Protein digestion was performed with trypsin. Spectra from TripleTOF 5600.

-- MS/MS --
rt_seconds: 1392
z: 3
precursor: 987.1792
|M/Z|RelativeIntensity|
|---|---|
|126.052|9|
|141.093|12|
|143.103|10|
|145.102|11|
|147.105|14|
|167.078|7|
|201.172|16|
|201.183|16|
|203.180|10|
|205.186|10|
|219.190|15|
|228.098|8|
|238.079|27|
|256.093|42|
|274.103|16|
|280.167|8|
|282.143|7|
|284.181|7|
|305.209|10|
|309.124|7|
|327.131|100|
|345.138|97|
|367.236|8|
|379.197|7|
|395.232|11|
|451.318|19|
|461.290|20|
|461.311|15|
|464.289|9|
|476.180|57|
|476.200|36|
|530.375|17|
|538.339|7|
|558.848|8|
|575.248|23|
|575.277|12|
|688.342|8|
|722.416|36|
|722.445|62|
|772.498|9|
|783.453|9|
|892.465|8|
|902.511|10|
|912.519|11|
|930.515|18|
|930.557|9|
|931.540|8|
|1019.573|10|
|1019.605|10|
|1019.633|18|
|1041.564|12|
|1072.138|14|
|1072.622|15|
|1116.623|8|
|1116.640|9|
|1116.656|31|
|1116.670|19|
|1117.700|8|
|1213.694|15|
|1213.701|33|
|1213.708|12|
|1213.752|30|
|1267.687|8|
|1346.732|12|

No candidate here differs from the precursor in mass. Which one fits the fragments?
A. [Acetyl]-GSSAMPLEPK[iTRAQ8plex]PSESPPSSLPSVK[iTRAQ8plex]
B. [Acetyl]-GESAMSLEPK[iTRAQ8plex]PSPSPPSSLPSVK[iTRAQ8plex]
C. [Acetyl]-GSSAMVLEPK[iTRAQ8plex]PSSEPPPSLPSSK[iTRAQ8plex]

Candidate C. Count of matched b and y ions: 4 for A, 1 for B and 9 for C.

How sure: 99%
Labelled peaks: 327.131 is b4-H2O; 345.138 is b4; 476.180 is b5; 256.093 is b3-H2O; 1116.656 is y8; 575.248 is b6; 451.318 is y1; 930.515 is int. PK[iTRAQ8plex]PSSE; 274.103 is b3; 1346.732 is b10; 1213.708 is y9; 395.232 is int. PPSL; 1019.605 is y7; 282.143 is int. PPS; 379.197 is int. PPPS